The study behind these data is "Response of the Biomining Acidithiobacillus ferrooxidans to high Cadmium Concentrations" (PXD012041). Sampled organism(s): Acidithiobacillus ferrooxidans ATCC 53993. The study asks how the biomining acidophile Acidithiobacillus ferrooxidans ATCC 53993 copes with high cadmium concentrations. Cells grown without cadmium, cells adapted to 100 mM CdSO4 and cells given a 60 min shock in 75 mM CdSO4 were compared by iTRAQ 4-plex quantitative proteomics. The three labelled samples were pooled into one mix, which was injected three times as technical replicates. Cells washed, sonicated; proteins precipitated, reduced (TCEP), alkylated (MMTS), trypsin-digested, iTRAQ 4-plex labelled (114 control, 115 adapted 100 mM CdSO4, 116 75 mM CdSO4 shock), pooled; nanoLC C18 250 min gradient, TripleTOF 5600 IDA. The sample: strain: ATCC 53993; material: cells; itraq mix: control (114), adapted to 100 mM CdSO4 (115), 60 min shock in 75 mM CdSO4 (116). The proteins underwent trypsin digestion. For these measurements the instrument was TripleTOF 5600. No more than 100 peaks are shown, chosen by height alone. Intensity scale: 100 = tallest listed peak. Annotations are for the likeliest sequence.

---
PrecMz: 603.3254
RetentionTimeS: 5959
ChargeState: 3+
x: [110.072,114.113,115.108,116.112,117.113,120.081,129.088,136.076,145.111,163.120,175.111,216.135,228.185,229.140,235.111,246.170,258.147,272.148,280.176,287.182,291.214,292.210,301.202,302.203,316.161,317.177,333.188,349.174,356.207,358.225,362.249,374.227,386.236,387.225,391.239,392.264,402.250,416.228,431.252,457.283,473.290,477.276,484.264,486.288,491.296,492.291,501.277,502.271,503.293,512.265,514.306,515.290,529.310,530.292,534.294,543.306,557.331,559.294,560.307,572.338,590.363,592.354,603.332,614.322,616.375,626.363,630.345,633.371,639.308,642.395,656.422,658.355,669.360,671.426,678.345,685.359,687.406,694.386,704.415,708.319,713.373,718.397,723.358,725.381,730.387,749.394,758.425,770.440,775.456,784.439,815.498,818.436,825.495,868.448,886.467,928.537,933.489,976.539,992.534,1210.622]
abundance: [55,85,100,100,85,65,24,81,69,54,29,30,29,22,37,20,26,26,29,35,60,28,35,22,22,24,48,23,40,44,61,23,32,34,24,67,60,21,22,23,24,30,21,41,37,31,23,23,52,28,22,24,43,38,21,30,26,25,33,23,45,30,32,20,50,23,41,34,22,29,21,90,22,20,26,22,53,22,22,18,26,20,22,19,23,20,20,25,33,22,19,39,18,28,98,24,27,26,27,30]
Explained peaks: [(362.249, "y2"), (491.296, "y3"), (590.363, "y4"), (775.456, "y6"), (333.188, "b2"), (529.310, "b4"), (658.355, "b5"), (886.467, "b7"), (473.290, "y3-18"), (758.425, "y6-17"), (868.448, "b7-18"), (402.250, "a3"), (603.332, "p^3+"), (120.081, "Imm-F"), (145.111, "whole tag"), (114.113, "tag reporter"), (115.108, "tag reporter"), (116.112, "tag reporter"), (117.113, "tag reporter")]
First choice: (itraq4)-STPVELDFGQVEK(itraq4)A
Reliability: 0.99
Molecular formula: C75[13C]6H130N18[15N]2O26; Calculated mass: 1806.9607 Da; Cleavages seen: 8 of 13; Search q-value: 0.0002; Protein match: Transcription termination/antitermination protein NusG (nusG, A0A2W1KJN1); Protein's organism: Acidithiobacillus ferrooxidans; Order not fixed by the main ion series: S1-T2, P3-V4, L6-D7, G9-Q10, K13-A14